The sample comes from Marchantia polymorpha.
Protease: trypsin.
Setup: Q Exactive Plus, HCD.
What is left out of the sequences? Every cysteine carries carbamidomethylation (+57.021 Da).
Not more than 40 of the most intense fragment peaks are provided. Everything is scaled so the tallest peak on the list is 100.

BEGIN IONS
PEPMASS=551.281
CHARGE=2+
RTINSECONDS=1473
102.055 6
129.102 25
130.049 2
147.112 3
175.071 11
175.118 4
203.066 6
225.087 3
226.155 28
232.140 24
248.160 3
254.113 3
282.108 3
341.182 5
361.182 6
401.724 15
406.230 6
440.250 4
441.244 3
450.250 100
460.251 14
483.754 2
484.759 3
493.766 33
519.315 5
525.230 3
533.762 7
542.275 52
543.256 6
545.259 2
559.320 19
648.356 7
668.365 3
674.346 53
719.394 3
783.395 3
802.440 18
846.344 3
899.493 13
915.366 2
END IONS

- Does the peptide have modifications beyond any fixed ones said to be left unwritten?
  Modifications to report: none.

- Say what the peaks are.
  450.250 = y8++, 674.346 = y6+, 542.275 = precursor-H2O++, 493.766 = y9++, 226.155 = PK internal, 232.140 = y2+, 559.320 = y5+, 802.440 = y7+, 401.724 = y7++, 460.251 = y4+, 899.493 = y8+, 175.071 = a2+, 361.182 = y3+, 102.055 = imm E, 203.066 = b2+, 341.182 = PKD internal, 175.118 = y1+, 440.250 = PKDV internal, 668.365 = PKDVVE internal, 282.108 = b3-H2O+, 441.244 = y8-H2O++, 525.230 = b5-H2O+, 484.759 = y9-H2O++

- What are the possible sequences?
  DSPKDVVEGR (near certain, 99%)
Probable co-eluting peptide: KAEDTEGDSAELSATK, charge 3, m/z 551.26; its peaks: 147.112 = y1+, 248.160 = y2+, 406.230 = y4+, 519.315 = y5+, 545.259 = b5+, 648.356 = y6+, 719.394 = y7+, 846.344 = b8+